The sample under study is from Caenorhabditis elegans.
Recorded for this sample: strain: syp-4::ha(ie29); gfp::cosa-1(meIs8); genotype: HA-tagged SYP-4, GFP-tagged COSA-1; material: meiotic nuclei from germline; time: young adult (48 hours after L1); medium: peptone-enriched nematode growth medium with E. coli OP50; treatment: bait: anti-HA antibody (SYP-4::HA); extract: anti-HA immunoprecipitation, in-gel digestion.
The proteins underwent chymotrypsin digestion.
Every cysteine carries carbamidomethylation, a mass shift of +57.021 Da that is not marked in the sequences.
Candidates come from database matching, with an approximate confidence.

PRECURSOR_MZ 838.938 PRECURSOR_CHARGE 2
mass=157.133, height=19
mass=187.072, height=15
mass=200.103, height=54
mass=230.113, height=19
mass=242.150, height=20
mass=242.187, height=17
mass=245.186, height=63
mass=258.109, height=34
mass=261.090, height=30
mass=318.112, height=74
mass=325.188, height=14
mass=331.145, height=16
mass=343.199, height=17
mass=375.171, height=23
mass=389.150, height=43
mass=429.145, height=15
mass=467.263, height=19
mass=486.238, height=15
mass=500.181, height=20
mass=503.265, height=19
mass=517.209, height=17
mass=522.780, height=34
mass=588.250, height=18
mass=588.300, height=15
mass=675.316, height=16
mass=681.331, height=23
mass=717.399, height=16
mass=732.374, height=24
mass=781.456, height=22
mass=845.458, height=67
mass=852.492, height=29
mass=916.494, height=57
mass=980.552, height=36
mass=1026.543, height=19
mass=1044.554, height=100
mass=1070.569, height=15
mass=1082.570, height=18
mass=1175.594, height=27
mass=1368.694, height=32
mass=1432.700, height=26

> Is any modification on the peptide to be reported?
Yes, report oxidation on M4.

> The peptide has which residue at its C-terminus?
It is leucine or isoleucine (L/I).

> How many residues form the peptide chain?
Length: 16 residues.

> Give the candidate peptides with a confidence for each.
IKNM(ox)ITGAAQMEGAIL [99%]

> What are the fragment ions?
245.186 → y2
242.187 → b2
503.265 → b4
717.399 → b6
845.458 → b8
916.494 → b9
1044.554 → b10
522.780 → b10(2+)
1175.594 → b11
588.300 → b11(2+)
681.331 → b13(2+)
1432.700 → b14
486.238 → b4-NH3
781.456 → b8-CH4SO
852.492 → b9-CH4SO
980.552 → b10-CH4SO
1026.543 → b10-H2O
1368.694 → b14-CH4SO
187.072 → int EG
200.103 → int AQ
230.113 → int TGA
242.150 → int GAI
258.109 → int EGA
261.090 → int ME
318.112 → int MEG
331.145 → int AQM
343.199 → int ITGA
375.171 → int NM(ox)I
389.150 → int QME